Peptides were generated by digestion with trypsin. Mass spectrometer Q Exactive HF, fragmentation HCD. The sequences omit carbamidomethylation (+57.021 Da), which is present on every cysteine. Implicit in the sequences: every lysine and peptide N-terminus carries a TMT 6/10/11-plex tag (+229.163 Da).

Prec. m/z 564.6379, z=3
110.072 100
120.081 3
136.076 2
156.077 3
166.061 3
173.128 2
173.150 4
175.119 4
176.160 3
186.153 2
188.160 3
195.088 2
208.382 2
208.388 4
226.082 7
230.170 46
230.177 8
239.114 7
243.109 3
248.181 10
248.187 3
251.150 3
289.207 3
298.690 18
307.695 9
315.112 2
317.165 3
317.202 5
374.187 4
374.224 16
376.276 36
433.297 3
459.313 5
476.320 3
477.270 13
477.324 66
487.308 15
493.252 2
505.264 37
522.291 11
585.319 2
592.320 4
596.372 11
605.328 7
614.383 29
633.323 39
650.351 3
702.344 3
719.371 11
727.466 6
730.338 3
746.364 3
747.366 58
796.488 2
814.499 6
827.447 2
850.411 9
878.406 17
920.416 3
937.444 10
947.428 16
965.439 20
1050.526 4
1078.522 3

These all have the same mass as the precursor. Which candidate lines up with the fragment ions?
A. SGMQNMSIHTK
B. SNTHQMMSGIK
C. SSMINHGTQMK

SGMQNMSIHTK, option A. Matched fragment ions of the b and y series: 14 for A, 2 for B and 2 for C.

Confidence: secure, 99%
Labelled peaks: y1 +K = 376.276, y2 +T = 477.324, y3 +H = 614.383, y3^2 = 307.695, y4 +I = 727.466, y5 +S = 814.499, b1 +S = 317.202, b2 +G = 374.224, b3 +M = 505.264, b4 +Q = 633.323, b5 +N = 747.366, b6 +M = 878.406, b7 +S = 965.439, b8 +I = 1078.522, y2-18 = 459.313, y3-18 = 596.372, y3-18^2 = 298.690, y5-18 = 796.488, y8-18^2 = 585.319, b5-17 = 730.338, b7-18 = 947.428, a1 = 289.207, a3 = 477.270, a4 = 605.328, a5 = 719.371, a6 = 850.411, a7 = 937.444, a8 = 1050.526, int HT = 239.114, int QN = 243.109, int IH = 251.150, imm(H) = 110.072, intact tag = 230.170